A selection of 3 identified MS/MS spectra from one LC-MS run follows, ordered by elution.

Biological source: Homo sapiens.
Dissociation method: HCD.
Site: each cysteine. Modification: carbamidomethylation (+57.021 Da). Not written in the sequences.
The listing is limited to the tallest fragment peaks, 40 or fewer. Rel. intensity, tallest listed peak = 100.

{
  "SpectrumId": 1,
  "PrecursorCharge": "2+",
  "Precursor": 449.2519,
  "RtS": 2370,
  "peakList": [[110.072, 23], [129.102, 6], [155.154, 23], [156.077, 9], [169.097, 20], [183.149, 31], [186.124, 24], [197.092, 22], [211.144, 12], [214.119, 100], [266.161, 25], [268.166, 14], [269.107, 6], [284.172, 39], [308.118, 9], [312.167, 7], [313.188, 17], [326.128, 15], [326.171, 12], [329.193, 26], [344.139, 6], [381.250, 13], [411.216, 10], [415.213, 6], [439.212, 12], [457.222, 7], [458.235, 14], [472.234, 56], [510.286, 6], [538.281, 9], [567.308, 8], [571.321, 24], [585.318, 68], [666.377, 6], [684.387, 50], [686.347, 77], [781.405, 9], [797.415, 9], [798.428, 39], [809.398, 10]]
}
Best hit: VNVIGMHK - confident
Source protein: Splicing factor 3B subunit 1 (SF3B1, O75533)
Protein positions: 1001-1008
Annotation: 284.17 (y2) | 415.21 (y3) | 472.23 (y4) | 585.32 (y5) | 684.39 (y6) | 798.43 (y7) | 214.12 (b2) | 313.19 (b3) | 129.10 (y1-H2O) | 266.16 (y2-H2O) | 781.41 (y7-NH3) | 197.09 (b2-NH3) | 186.12 (a2) | 269.11 (internal MH) | 326.13 (internal GMH) | 439.21 (internal IGMH) | 110.07 (immonium H)

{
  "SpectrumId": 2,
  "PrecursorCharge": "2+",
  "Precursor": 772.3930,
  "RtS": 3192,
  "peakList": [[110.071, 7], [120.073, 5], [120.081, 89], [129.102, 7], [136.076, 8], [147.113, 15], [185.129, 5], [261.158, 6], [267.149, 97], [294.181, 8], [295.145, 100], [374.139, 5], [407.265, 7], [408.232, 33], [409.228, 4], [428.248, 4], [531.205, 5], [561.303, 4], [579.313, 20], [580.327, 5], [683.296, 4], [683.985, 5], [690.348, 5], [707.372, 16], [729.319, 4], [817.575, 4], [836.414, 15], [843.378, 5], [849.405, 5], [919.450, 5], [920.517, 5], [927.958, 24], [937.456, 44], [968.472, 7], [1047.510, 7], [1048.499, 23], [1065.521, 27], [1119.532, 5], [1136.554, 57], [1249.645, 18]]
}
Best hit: FFLAQTEQGDIFK - confident
Source protein: Splicing factor 3B subunit 3 (SF3B3, Q15393)
Protein positions: 300-312
Annotation: 147.11 (y1) | 294.18 (y2) | 407.27 (y3) | 579.31 (y5) | 707.37 (y6) | 836.41 (y7) | 937.46 (y8) | 1065.52 (y9) | 1136.55 (y10) | 1249.65 (y11) | 295.15 (b2) | 408.23 (b3) | 129.10 (y1-H2O) | 561.30 (y5-H2O) | 919.45 (y8-H2O) | 1047.51 (y9-H2O) | 1048.50 (y9-NH3) | 267.15 (a2) | 185.13 (internal LA) | 261.16 (internal FL) | 120.08 (immonium F)

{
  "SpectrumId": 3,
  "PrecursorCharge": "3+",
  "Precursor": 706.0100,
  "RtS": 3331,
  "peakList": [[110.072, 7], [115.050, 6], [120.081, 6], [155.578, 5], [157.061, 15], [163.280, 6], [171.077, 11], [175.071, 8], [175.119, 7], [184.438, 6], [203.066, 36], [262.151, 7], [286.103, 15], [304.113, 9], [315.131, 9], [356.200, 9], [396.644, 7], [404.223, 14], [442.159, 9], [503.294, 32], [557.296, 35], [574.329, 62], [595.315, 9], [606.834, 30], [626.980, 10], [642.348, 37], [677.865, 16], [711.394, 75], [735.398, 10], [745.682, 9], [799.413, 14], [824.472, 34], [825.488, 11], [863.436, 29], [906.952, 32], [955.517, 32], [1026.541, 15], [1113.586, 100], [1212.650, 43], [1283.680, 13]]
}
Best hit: SDTSGAENAAVSAMLHAVAASR - confident
Source protein: Coiled-coil domain-containing protein 97 (CCDC97, Q96F63)
Protein positions: 53-74
Annotation: 175.12 (y1) | 262.15 (y2) | 404.22 (y4) | 503.29 (y5) | 574.33 (y6) | 711.39 (y7) | 356.20 (y7^2) | 824.47 (y8) | 955.52 (y9) | 1026.54 (y10) | 1113.59 (y11) | 557.30 (y11^2) | 1212.65 (y12) | 606.83 (y12^2) | 1283.68 (y13) | 642.35 (y13^2) | 677.87 (y14^2) | 799.41 (y16^2) | 863.44 (y18^2) | 906.95 (y19^2) | 203.07 (b2) | 304.11 (b3) | 286.10 (b3-H2O) | 175.07 (a2) | 315.13 (internal AEN) | 110.07 (immonium H)